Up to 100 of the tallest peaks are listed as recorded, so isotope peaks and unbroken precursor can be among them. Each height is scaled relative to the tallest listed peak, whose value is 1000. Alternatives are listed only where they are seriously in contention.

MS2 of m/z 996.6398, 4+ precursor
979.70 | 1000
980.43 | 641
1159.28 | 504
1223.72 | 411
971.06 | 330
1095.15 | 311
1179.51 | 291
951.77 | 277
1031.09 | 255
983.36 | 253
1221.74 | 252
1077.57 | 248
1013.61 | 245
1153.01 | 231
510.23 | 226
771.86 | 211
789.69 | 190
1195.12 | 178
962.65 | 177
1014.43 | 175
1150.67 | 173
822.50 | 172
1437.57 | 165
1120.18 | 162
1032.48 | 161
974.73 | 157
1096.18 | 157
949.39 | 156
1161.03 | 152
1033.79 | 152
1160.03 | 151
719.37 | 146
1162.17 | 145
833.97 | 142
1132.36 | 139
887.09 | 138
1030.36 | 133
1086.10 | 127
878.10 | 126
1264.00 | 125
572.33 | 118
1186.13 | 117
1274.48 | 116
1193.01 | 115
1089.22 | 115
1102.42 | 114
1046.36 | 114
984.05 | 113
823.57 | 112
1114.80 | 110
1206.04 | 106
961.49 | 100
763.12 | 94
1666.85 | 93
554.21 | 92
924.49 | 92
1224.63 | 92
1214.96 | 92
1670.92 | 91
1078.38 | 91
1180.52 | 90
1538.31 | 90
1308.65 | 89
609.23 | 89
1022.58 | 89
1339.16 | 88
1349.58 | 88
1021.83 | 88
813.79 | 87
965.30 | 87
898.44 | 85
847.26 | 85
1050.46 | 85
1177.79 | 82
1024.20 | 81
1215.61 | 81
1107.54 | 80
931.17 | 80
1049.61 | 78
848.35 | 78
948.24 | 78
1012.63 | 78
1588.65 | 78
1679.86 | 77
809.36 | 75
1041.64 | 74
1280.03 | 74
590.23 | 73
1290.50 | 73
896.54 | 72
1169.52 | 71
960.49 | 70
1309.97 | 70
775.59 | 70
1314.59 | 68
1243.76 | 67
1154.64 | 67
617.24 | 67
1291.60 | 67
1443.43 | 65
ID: EETTEEETTEEETGAEETGEETGSEDNGSSEAVTDM(ox)K
Confidence: 99%
Close rivals: none close
Modifications: oxidation on M36
Molecular formula: C153H239N39O83S
Calculated monoisotopic mass: 3982.5401 Da
Error: -2.5 ppm
Explained intensity: 45%
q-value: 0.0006
Stretches of unproven order: E1-E5, E7-T8, G23-D26, N27-G28, E31-A32, T34-K37
Identified fragments:
* 510.23 = y4
* 572.33 = b5-H2O
* 590.23 = b5
* 609.23 = y5
* 719.37 = b6
* 771.86 = y15²⁺
* 809.36 = y7
* 822.50 = y16²⁺
* 887.09 = y17²⁺
* 896.54 = y8
* 949.39 = b8
* 951.77 = y18²⁺
* 971.06 = y19-H2O²⁺
* 979.70 = y19²⁺
* 983.36 = y9
* 1013.61 = b18²⁺
* 1030.36 = y20²⁺
* 1032.48 = b9-H2O
* 1050.46 = b9
* 1095.15 = y21²⁺
* 1154.64 = y11
* 1159.28 = y22²⁺
* 1179.51 = b10
* 1180.52 = b10 M+1
* 1195.12 = y23²⁺
* 1221.74 = b22²⁺
* 1223.72 = y24²⁺
* 1290.50 = b11-H2O
* 1291.60 = b11-H2O M+1
* 1308.65 = b11
* 1437.57 = b12
* 1666.85 = b15

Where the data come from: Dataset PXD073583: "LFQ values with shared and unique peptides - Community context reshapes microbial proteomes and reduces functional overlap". Sample conditions: medium: YCFA medium. For digestion, trypsin was used. The method of fragmentation was CID. MS2 resolution: low (0.5 m/z tolerance).